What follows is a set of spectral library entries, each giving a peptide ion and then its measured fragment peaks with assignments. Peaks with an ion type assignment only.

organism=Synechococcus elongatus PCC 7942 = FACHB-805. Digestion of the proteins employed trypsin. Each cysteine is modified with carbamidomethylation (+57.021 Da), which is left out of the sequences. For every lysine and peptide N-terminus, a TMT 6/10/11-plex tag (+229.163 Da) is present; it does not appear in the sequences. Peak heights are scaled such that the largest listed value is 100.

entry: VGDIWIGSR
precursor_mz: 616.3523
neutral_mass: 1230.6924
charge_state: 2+
x: [112.09,158.09,159.09,175.12,230.17,301.24,302.15,329.24,501.29,614.37,731.42,772.46,800.45,903.47]
intensity: [11,23,23,57,100,13,11,11,47,32,37,7,23,16]
label: ["R-NH3 immonium","y1-NH3","W immonium","y1","intact tag","a1","y3-NH3","b1","b3","b4","y6","a5","b5","y8"]
Estimated probability: 0.99